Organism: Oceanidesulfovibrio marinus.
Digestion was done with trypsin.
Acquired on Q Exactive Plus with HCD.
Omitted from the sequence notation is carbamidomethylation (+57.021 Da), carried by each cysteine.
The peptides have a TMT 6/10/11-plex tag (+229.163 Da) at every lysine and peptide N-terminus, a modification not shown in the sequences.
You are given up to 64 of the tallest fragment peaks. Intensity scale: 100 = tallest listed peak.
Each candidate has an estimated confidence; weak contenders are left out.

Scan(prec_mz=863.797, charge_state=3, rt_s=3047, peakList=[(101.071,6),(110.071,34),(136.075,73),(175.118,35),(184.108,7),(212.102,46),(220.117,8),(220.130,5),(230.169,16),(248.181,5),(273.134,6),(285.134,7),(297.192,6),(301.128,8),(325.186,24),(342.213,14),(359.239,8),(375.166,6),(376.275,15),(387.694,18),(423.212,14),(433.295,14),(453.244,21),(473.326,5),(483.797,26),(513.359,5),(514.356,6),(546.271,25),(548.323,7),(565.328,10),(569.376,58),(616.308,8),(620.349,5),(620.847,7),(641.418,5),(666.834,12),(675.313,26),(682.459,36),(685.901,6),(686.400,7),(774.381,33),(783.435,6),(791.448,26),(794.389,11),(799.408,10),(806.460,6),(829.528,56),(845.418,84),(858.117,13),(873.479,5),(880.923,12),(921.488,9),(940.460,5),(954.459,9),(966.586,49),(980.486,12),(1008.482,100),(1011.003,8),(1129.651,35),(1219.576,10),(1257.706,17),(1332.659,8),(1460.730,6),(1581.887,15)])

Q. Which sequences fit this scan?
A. SNDEVAYPNLQYHFLPIAIR (99%)

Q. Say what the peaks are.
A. immonium Q 101.071, immonium H 110.071, immonium Y 136.075, y1 175.118, PN-CO internal 184.108, PN internal 212.102, whole tag 230.169, YH-CO internal 273.134, HF internal 285.134, YH internal 301.128, PNL internal 325.186, y3-NH3 342.213, y3 359.239, YPN internal 375.166, PNLQ internal 453.244, y8²⁺ 483.797, b3 546.271, y9²⁺ 565.328, y5 569.376, PNLQY internal 616.308, y10-NH3²⁺ 620.847, b4 675.313, y6 682.459, y11²⁺ 685.901, y11²⁺ iso1 686.400, b5 774.381, y13²⁺ 791.448, y7 829.528, b6 845.418, precursor-NH3³⁺ 858.117, b13²⁺ 880.923, b14²⁺ 954.459, y8 966.586, a7 980.486, b7 1008.482, b15²⁺ 1011.003, y9 1129.651, b9 1219.576, y10 1257.706, b10 1332.659, b11 1460.730, y13 1581.887

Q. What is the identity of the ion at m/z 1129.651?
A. The ion y9 gives the peak at m/z 1129.651; it corresponds to the last 9 residues (YHFLPIAIR), charge 1+.